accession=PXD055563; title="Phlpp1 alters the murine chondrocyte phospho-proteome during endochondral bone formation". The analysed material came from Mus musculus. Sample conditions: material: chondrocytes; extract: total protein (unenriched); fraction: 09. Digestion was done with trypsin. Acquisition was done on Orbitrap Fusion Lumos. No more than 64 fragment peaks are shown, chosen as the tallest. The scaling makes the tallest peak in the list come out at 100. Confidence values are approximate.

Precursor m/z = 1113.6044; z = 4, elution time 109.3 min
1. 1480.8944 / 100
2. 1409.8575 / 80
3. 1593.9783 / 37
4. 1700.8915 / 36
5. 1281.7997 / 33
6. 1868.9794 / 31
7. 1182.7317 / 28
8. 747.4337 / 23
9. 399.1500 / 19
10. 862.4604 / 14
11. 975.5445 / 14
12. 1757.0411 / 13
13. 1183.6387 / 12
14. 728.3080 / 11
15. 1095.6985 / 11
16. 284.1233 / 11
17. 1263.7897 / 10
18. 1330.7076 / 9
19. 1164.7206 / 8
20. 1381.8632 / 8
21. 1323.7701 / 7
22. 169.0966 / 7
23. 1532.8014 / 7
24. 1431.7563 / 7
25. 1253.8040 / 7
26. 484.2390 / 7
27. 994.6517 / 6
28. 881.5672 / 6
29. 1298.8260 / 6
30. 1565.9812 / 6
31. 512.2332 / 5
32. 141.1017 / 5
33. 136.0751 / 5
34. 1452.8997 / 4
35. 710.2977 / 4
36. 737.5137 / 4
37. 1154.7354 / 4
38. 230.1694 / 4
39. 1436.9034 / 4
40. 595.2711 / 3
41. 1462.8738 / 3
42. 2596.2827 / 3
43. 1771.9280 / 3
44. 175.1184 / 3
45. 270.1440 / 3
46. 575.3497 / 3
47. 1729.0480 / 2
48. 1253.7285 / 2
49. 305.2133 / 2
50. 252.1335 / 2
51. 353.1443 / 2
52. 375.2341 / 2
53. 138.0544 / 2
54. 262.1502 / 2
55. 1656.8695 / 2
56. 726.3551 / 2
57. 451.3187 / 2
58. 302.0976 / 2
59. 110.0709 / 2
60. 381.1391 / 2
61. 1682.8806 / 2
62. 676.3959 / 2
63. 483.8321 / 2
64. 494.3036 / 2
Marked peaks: 175.1184 -> y1 | 262.1502 -> y2 | 375.2341 -> y3 | 575.3497 -> y5 | 676.3959 -> y6 | 747.4337 -> y7 | 862.4604 -> y8 | 975.5445 -> y9 | 1183.6387 -> y11 | 1330.7076 -> y12 | 1431.7563 -> y13 | 1532.8014 -> y14 | 1700.8915 -> y16 | 1771.9280 -> y17 | 1868.9794 -> y18 | 2596.2827 -> y25 | 737.5137 -> b1 | 881.5672 -> b3 | 994.6517 -> b4 | 1095.6985 -> b5 | 1182.7317 -> b6 | 1281.7997 -> b7 | 1409.8575 -> b8 | 1480.8944 -> b9 | 1593.9783 -> b10 | 1757.0411 -> b11 | 1682.8806 -> y16-H2O | 1164.7206 -> b6-H2O | 1263.7897 -> b7-H2O | 1462.8738 -> b9-H2O | 1154.7354 -> a6 | 1253.8040 -> a7 | 1381.8632 -> a8 | 1452.8997 -> a9 | 1565.9812 -> a10 | 1729.0480 -> a11 | 141.1017 -> int PA-CO | 169.0966 -> int PA | 252.1335 -> int PAT-H2O | 270.1440 -> int PAT | 284.1233 -> int PAD | 302.0976 -> int ADD | 399.1500 -> int PADD | 512.2332 -> int PADDL | 110.0709 -> H immonium | 136.0751 -> Y immonium | 305.2133 -> tag ion
ID: (tmtpro)-K(tmtpro)GSITSVQAIYVPADDLTDPAPATTFAHLDATTVLSR
Confidence in the match: 0.99
PTMs: a TMTpro tag on the N-terminus and a TMTpro tag on K1 | Mass error: +0.1 ppm | Explained intensity: 90% | Bonds covered: 26 of 36 | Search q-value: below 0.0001 | Source protein: ATP synthase F(1) complex catalytic subunit beta, mitochondrial (Atp5f1b, P56480) | Location: 351-387 | Species: Mus musculus | Order not shown by the fragments: G2-S3, P13-D19, P22-A23, A27-H28, T33-V34